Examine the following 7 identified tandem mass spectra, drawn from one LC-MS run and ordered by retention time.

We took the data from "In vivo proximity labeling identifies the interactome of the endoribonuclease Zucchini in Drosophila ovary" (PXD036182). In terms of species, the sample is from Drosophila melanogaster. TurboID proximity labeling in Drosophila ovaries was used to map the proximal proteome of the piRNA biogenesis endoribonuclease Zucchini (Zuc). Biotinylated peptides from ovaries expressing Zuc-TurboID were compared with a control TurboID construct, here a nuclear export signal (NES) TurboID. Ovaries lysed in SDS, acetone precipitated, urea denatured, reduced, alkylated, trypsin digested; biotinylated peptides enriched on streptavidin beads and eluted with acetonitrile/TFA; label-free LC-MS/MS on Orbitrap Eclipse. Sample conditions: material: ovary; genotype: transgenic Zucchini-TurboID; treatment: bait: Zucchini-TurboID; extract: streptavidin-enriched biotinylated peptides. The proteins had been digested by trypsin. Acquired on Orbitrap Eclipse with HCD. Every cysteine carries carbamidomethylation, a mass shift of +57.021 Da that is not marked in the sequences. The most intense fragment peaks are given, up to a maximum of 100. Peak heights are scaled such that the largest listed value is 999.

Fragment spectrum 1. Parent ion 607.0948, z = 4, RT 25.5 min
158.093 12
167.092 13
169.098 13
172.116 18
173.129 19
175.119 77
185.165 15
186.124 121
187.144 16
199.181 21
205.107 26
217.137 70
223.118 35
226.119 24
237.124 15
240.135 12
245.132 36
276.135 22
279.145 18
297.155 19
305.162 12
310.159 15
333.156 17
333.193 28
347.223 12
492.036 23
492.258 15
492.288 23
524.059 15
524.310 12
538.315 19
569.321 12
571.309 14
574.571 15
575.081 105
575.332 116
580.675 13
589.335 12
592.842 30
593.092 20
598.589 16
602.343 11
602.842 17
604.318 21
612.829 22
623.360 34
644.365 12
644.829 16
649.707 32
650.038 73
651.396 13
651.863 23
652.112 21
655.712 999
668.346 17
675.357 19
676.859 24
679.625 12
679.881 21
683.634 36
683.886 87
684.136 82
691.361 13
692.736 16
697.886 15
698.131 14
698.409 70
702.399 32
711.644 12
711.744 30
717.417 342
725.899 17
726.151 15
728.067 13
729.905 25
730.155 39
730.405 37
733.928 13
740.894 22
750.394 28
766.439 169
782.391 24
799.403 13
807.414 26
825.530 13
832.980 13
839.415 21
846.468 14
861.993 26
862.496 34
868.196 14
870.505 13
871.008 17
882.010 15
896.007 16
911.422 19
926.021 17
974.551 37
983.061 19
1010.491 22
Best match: GAFGKPQGTVARVRIGQPIMSVR
Estimated probability: 90%
Modified residues: none; Formula: C106H181N35O28S; Monoisotopic mass: 2424.3536 Da; Intensity explained: 64%; Species: Drosophila melanogaster
Fragment annotation: {"y1+": 175.119, "y4+": 492.258, "y6+": 702.399, "y16++": 870.505, "y16+++": 580.675, "y17+++": 623.360, "y18++": 983.061, "y18+++": 655.712, "y19+++": 698.409, "y20+++": 717.417, "y20++++": 538.315, "y21+++": 766.439, "y21++++": 575.081, "y22++++": 592.842, "b3+": 276.135, "b4+": 333.156, "b17++": 862.496, "b17+++": 575.332, "y1-NH3+": 158.093, "y16-NH3++": 861.993, "y17-NH3++": 926.021, "y18-NH3++": 974.551, "b7-H2O+": 668.346, "a4+": 305.162, "precursor-NH3++++": 602.842, "internal GK": 186.124, "internal IM-CO": 217.137, "internal PQ": 226.119, "internal IM": 245.132, "internal FGK": 333.193, "y22++++ M+1": 593.092, "y16++ M+1": 871.008}

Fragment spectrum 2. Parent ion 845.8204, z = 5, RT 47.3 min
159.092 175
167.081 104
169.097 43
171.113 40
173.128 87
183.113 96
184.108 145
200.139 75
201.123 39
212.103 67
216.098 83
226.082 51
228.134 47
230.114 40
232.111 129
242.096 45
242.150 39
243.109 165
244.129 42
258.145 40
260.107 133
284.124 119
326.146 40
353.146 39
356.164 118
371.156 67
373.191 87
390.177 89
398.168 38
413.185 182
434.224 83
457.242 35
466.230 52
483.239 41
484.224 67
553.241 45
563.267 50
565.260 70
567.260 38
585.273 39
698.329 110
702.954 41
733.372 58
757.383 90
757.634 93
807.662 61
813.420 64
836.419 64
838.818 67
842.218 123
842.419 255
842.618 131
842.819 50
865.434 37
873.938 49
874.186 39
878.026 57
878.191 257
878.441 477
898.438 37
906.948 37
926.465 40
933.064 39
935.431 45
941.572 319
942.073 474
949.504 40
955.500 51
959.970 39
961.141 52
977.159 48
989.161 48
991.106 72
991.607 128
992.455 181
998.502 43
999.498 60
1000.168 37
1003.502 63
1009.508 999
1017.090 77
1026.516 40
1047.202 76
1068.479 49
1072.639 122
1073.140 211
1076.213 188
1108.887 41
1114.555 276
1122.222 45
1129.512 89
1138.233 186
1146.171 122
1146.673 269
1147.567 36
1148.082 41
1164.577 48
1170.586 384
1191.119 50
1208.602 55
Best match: QMLGATNPADSLPGTIRGDFCIQVGRNIIHGSDAVESAEK
Estimated probability: 90%
Modified residues: only the fixed ones; Formula: C178H290N54O61S2; Monoisotopic mass: 4224.0692 Da; Intensity explained: 53%; Species: Drosophila melanogaster
Fragment annotation: {"y4+": 434.224, "y5+": 563.267, "y7+": 733.372, "y9+": 935.431, "y10+": 992.455, "y11+": 1129.512, "y11++": 565.260, "y15++": 813.420, "y27+++": 977.159, "y28+++": 1009.508, "y29+++": 1047.202, "y30+++": 1076.213, "y31+++": 1114.555, "y32+++": 1138.233, "y33+++": 1170.586, "y34+++": 1208.602, "b2+": 260.107, "b3+": 373.191, "y2-H2O+": 258.145, "b2-H2O+": 242.096, "b3-NH3+": 356.164, "b4-NH3+": 413.185, "b5-H2O+": 483.239, "b5-NH3+": 484.224, "b6-NH3+": 585.273, "b7-H2O+": 698.329, "b11-H2O+": 1068.479, "a2+": 232.111, "precursor-H2O^5": 842.218, "precursor-NH3^5": 842.419, "internal PA": 169.097, "internal LG": 171.113, "internal SL-CO": 173.128, "internal SL-H2O": 183.113, "internal NP-CO": 184.108, "internal QV-CO": 200.139, "internal SL": 201.123, "internal NP": 212.103, "internal TN": 216.098, "internal QV": 228.134, "internal GAT": 230.114, "internal IQ": 242.150, "internal PAD": 284.124, "internal PADS": 371.156, "internal NPAD": 398.168, "precursor-NH3^5 M+1": 842.618, "precursor-NH3^5 M+2": 842.819}

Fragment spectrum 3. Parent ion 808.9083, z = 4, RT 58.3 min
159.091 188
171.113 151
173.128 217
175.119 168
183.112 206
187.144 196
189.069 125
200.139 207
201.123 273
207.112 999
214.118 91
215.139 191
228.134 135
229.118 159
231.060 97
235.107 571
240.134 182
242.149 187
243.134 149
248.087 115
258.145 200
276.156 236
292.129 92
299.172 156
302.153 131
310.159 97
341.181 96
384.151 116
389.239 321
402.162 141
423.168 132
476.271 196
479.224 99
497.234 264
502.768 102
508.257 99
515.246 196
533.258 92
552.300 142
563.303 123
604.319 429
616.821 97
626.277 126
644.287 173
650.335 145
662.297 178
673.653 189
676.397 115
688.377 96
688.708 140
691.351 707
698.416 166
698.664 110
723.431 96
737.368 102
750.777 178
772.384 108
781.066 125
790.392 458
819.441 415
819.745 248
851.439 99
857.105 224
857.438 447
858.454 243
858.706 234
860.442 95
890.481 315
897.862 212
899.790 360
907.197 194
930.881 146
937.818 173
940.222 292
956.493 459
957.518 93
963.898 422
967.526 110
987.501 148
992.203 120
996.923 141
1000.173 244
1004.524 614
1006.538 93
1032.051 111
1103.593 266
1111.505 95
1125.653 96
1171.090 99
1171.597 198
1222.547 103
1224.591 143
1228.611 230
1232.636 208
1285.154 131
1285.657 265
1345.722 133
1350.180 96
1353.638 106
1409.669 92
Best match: AYMGLQIDYDLRGDYILEVNAKSPFGQR
Estimated probability: 99%
Modified residues: none; Formula: C145H222N38O44S; Monoisotopic mass: 3231.6023 Da; Intensity explained: 45%
Fragment annotation: {"y1+": 175.119, "y5+": 604.319, "y6+": 691.351, "y7+": 819.441, "y8+": 890.481, "y9+": 1004.524, "y9++": 502.768, "y10+": 1103.593, "y10++": 552.300, "y11+": 1232.636, "y11++": 616.821, "y12+": 1345.722, "y18++": 1032.051, "y18+++": 688.377, "y20++": 1171.090, "y20+++": 781.066, "y21++": 1228.611, "y22++": 1285.154, "y22+++": 857.105, "y23+++": 899.790, "y25+++": 956.493, "y26+++": 1000.173, "b2+": 235.107, "b4+": 423.168, "y9-NH3+": 987.501, "y15-NH3++": 860.442, "a2+": 207.112, "internal GLQ": 299.172, "internal MGL": 302.153, "y18+++ M+1": 688.708, "y22+++ M+1": 857.438, "y20++ M+1": 1171.597, "y22++ M+1": 1285.657}

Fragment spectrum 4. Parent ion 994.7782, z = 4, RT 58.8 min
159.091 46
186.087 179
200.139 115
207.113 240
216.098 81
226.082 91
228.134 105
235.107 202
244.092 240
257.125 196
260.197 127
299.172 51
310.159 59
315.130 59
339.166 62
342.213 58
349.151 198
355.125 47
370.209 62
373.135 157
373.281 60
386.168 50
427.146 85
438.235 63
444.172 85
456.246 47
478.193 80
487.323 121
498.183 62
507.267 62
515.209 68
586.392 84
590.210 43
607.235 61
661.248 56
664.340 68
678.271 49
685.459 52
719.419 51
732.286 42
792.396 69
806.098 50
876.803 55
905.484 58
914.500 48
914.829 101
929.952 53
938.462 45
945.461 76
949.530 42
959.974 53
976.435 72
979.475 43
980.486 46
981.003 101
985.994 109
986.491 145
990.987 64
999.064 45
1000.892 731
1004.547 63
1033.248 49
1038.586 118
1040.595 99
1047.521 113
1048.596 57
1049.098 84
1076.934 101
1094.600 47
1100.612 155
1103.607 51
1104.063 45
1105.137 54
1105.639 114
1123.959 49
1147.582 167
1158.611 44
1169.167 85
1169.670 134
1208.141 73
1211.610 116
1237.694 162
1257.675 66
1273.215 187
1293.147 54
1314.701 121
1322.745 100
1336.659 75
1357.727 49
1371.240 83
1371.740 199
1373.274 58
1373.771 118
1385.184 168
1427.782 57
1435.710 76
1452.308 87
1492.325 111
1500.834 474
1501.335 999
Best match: YANEEAANLPGTTVAHQLVVAIRQKCTPEEVVNILK
Estimated probability: 99%
Modified residues: only the fixed ones; Formula: C174H287N49O55S; Monoisotopic mass: 3975.0888 Da; Intensity explained: 57%; Species: Drosophila melanogaster
Fragment annotation: {"y2+": 260.197, "y3+": 373.281, "y4+": 487.323, "y5+": 586.392, "y6+": 685.459, "y9+": 1040.595, "y16++": 949.530, "y17++": 999.064, "y18++": 1048.596, "y19++": 1105.137, "y20++": 1169.167, "y21++": 1237.694, "y22++": 1273.215, "y23++": 1322.745, "y24++": 1373.274, "y26++": 1452.308, "y27++": 1500.834, "y27+++": 1000.892, "y28+++": 1038.586, "y31+++": 1123.959, "b2+": 235.107, "b3+": 349.151, "b4+": 478.193, "b5+": 607.235, "b6+": 678.271, "b9+": 976.435, "y27-NH3++": 1492.325, "b5-NH3+": 590.210, "b6-NH3+": 661.248, "b7-NH3+": 732.286, "a2+": 207.113, "internal AAN": 257.125, "internal ANL": 299.172, "internal ANE": 315.130, "internal NEE-H2O": 355.125, "internal AANL": 370.209, "internal NEE": 373.135, "internal EAAN": 386.168, "internal ANEE": 444.172, "internal PGTTV": 456.246, "y18++ M+1": 1049.098, "y19++ M+1": 1105.639, "y20++ M+1": 1169.670, "y24++ M+1": 1373.771, "y27++ M+1": 1501.335}

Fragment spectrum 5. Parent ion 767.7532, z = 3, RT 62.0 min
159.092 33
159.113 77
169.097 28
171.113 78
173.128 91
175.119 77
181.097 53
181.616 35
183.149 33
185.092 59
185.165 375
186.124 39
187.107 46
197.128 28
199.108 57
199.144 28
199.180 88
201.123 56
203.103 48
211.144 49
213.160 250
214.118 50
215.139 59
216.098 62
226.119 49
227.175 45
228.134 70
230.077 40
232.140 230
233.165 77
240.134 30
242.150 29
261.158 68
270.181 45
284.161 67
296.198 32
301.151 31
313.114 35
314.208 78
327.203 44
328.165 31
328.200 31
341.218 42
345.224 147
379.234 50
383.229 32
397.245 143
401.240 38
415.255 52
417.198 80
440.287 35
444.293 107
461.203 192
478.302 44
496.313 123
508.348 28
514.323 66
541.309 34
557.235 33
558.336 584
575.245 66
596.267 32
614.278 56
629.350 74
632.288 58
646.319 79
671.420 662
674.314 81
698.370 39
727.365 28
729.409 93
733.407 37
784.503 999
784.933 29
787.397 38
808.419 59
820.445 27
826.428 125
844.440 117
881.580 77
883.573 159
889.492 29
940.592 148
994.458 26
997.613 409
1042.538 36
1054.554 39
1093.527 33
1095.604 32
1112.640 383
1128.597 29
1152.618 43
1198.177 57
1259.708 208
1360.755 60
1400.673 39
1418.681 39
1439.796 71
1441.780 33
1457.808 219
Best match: VITTVDSQPTFDGGVLINVLGR
Estimated probability: 99%
Modified residues: none; Formula: C102H169N27O33; Monoisotopic mass: 2300.2376 Da; Intensity explained: 81%; Species: Drosophila melanogaster
Fragment annotation: {"y1+": 175.119, "y2+": 232.140, "y3+": 345.224, "y4+": 444.293, "y5+": 558.336, "y6+": 671.420, "y7+": 784.503, "y8+": 883.573, "y9+": 940.592, "y10+": 997.613, "y11+": 1112.640, "y12+": 1259.708, "y13+": 1360.755, "y14+": 1457.808, "y14++": 729.409, "b2+": 213.160, "b3+": 314.208, "b4+": 415.255, "b5+": 514.323, "b6+": 629.350, "b8+": 844.440, "b10+": 1042.538, "b14+": 1418.681, "y3-NH3+": 328.200, "y5-NH3+": 541.309, "y14-H2O+": 1439.796, "b3-H2O+": 296.198, "b4-H2O+": 397.245, "b5-H2O+": 496.313, "b7-H2O+": 698.370, "b8-H2O+": 826.428, "b14-H2O+": 1400.673, "a2+": 185.165, "internal LG": 171.113, "internal TV-CO": 173.128, "internal PT-H2O": 181.097, "internal TT-H2O": 185.092, "internal NV-CO": 186.124, "internal IT-H2O": 197.128, "internal PT": 199.108, "internal LI-CO": 199.180, "internal TV": 201.123, "internal TT": 203.103, "internal NV": 214.118, "internal IT": 215.139, "internal SQ": 216.098, "internal QP": 226.119, "internal LI": 227.175, "internal IN": 228.134, "internal DGG": 230.077, "internal GVL": 270.181, "internal INV": 327.203, "internal LIN": 341.218, "internal TTVD": 417.198, "internal VLIN": 440.287, "internal PTFD": 461.203, "internal PTFDGG": 575.245}

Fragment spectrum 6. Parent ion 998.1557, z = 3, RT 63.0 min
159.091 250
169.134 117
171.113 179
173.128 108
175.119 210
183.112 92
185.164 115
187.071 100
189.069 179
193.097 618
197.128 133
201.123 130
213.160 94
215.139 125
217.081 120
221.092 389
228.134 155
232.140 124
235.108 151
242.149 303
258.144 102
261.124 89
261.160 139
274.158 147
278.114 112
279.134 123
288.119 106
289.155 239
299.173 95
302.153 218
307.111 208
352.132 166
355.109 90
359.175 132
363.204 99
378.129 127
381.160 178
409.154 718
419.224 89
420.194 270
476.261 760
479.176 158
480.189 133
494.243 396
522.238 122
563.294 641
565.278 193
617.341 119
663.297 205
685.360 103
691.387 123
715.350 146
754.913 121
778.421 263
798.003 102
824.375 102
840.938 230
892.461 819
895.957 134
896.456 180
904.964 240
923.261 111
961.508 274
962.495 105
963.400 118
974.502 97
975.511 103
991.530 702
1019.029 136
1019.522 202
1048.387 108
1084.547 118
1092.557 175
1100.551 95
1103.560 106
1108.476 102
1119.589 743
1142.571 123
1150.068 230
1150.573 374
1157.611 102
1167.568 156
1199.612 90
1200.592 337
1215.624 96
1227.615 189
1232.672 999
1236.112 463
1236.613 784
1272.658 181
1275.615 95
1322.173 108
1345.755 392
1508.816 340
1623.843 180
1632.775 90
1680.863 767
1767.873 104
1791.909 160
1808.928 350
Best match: GYMGIATDFDLQGDYILQVNSKSPFGR
Estimated probability: 99%
Modified residues: none; Formula: C134H202N34O42S; Monoisotopic mass: 2991.4437 Da; Intensity explained: 71%
Fragment annotation: {"y1+": 175.119, "y2+": 232.140, "y4+": 476.261, "y5+": 563.294, "y6+": 691.387, "y7+": 778.421, "y8+": 892.461, "y9+": 991.530, "y10+": 1119.589, "y11+": 1232.672, "y12+": 1345.755, "y13+": 1508.816, "y13++": 754.913, "y14+": 1623.843, "y15+": 1680.863, "y15++": 840.938, "y16+": 1808.928, "y16++": 904.964, "y17++": 961.508, "y18++": 1019.029, "y19++": 1092.557, "y20++": 1150.068, "y21++": 1200.592, "y22++": 1236.112, "b2+": 221.092, "b3+": 352.132, "b4+": 409.154, "b5+": 522.238, "y9-NH3+": 974.502, "y16-NH3+": 1791.909, "y16-H2O++": 895.957, "y16-NH3++": 896.456, "a2+": 193.097, "a4+": 381.160, "a5+": 494.243, "internal GI": 171.113, "internal MG": 189.069, "internal TD": 217.081, "internal QV": 228.134, "internal LQ": 242.149, "internal ATD": 288.119, "internal LQG": 299.173, "internal MGI": 302.153, "internal DFD": 378.129, "internal TDFD": 479.176, "y9-NH3+ M+1": 975.511, "y18++ M+1": 1019.522, "y20++ M+1": 1150.573, "y22++ M+1": 1236.613}

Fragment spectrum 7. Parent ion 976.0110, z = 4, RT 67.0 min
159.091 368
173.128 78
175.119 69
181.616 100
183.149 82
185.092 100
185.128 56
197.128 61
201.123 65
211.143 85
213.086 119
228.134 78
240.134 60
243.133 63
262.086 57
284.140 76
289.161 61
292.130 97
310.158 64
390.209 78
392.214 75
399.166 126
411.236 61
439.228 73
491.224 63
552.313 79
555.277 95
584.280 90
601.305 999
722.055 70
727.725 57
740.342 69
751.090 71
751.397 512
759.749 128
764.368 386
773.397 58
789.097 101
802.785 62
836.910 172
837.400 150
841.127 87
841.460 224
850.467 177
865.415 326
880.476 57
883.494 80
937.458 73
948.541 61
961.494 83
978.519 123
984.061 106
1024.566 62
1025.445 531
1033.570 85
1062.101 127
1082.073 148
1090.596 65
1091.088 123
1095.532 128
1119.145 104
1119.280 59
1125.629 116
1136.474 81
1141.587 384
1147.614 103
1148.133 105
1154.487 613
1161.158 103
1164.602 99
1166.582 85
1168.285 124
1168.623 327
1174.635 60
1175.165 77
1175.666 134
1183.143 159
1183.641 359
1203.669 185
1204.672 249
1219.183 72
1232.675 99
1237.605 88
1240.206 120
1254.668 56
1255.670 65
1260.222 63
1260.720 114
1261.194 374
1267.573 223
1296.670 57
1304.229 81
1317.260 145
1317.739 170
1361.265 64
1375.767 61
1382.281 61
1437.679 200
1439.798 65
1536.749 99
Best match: DPWPVPQGKRYLRSTGAALSIAVGLLECTYPNTGGR
Estimated probability: 90%
Modified residues: only the fixed ones; Formula: C173H274N50O51S; Monoisotopic mass: 3900.0105 Da; Intensity explained: 55%; Species: Drosophila melanogaster
Fragment annotation: {"y1+": 175.119, "y3+": 289.161, "y4+": 390.209, "y6+": 601.305, "y7+": 764.368, "y8+": 865.415, "y9+": 1025.445, "y10+": 1154.487, "y11+": 1267.573, "y13+": 1437.679, "y14+": 1536.749, "y33+++": 1168.285, "b2+": 213.086, "b3+": 399.166, "b20++": 1091.088, "b20+++": 727.725, "b21++": 1147.614, "b22++": 1183.143, "b22+++": 789.097, "b23++": 1232.675, "b24++": 1261.194, "b24+++": 841.127, "b25++": 1317.739, "y6-NH3+": 584.280, "y10-H2O+": 1136.474, "b20-H2O++": 1082.073, "b22-NH3++": 1174.635, "a2+": 185.092, "internal LS-CO": 173.128, "internal AL": 185.128, "internal PV": 197.128, "internal LS": 201.123, "internal AVG": 228.134, "internal LE": 243.133, "internal CT": 262.086, "internal PW": 284.140, "internal PQGK": 411.236, "W immonium": 159.091, "b24+++ M+1": 841.460, "y33+++ M+1": 1168.623, "b22++ M+1": 1183.641}